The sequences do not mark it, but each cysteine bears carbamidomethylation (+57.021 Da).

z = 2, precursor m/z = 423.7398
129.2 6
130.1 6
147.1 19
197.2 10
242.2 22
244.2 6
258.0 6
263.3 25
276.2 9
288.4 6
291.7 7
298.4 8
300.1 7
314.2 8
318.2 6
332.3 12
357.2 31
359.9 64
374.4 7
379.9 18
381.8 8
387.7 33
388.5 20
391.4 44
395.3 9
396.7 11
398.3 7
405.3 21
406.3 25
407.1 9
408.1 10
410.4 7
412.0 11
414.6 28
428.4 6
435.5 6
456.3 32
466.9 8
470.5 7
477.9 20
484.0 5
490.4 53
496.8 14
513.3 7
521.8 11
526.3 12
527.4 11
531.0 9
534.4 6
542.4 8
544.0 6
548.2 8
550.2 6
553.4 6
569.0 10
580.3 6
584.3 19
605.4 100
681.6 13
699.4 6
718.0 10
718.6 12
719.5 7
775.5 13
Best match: AGLDVKPF
Certainty: 99%
Alternatives: none close
Modified residues: none
Bonds covered: 7 of 7
From protein: Aspartoacylase (Aspa, Q8R3P0)
Residues: 43-50
Taxon: Mus musculus
Stretches of unproven order: none
Matched peaks: 263.3 = y2; 391.4 = y3; 490.4 = y4; 605.4 = y5; 718.6 = y6; 359.9 = y6(2+); 775.5 = y7; 129.2 = b2; 242.2 = b3; 357.2 = b4; 456.3 = b5; 584.3 = b6; 681.6 = b7; 374.4 = y3-17; 428.4 = a5; 719.5 = y6 iso1

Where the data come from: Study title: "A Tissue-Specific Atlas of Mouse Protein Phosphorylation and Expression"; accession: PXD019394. Organism of origin: Mus musculus. The peptides come from proteins digested with trypsin. Spectra were recorded on LTQ Orbitrap using CID fragmentation. MS2 resolution: low (0.5 m/z tolerance).